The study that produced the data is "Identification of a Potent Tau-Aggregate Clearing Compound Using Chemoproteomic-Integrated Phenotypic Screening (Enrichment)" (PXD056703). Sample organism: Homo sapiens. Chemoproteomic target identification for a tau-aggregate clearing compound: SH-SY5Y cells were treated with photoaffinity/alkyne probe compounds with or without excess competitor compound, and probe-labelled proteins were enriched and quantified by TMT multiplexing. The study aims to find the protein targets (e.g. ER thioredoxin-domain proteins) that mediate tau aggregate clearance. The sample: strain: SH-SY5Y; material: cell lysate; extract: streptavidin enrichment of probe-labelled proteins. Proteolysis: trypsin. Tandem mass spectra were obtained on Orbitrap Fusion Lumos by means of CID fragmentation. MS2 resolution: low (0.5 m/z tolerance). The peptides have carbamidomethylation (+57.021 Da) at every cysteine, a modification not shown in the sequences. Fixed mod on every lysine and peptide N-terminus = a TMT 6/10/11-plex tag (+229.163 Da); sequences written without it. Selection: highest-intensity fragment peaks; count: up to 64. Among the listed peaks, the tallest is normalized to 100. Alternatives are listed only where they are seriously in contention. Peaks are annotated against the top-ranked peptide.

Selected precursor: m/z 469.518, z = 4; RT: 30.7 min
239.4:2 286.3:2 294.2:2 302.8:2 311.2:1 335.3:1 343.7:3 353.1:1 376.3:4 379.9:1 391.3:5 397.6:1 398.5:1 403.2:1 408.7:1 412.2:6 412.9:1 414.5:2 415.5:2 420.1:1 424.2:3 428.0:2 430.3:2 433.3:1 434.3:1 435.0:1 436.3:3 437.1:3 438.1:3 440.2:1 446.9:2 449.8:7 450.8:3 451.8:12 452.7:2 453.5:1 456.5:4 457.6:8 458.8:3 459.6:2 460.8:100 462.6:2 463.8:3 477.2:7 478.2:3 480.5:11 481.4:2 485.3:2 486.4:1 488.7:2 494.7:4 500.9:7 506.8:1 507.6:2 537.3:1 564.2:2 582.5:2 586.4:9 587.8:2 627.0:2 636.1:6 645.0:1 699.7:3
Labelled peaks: 376.3 [y1 +K], 477.2 [y2 +T], 480.5 [b6^2], 586.4 [b8^2 +PD], 430.3 [a2], 478.2 [y2 iso1]
Assignment: EVINHHPDVQTK (95%)
Modified residues: only the fixed ones | Elemental formula: C77[13C]8H137N21[15N]2O24 | Calculated mass: 1874.0416 Da | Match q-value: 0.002 | Protein match: Terminal uridylyltransferase 7 (TUT7, Q5VYS8) | Position in protein: 656-667 | Observed mass: 1874.043 Da | Order not fixed by the main ion series: E1-H6, P7-D8, V9-Q10